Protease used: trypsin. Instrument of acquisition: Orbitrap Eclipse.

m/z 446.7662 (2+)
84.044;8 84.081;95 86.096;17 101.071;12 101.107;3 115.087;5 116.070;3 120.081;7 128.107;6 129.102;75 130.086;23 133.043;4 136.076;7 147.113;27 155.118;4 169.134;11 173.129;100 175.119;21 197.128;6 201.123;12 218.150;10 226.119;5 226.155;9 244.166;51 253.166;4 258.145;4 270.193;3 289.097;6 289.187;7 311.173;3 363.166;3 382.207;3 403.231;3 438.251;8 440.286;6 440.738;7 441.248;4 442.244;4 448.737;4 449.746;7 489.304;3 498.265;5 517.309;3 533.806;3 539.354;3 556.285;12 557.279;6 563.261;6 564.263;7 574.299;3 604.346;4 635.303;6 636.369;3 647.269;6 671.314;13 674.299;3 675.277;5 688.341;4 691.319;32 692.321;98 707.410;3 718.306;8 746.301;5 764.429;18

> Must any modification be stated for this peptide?
No, nothing to report.

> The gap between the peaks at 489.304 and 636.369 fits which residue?
Peak-to-peak difference 147.065; matches phenylalanine (F), residue mass 147.068.

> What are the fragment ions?
  84.081 imm K-NH3
  86.096 imm L/I
  101.107 a1
  120.081 imm F
  129.102 y1-H2O
  130.086 y1-NH3
  147.113 y1
  201.123 y2-NH3
  218.150 y2
  289.187 y3
  438.251 precursor-NH3 2+
  489.304 y5
  604.346 b6
  636.369 y6
  707.410 y7
  764.429 y8

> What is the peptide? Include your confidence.
KGAFSIAAK [very high, 99%]
Probable co-eluting peptide: TVGAC(+57.02)LDR/2 at m/z 446.22, with y1 175.119, b3 258.145, y3 403.231, y4 563.261, y6 691.319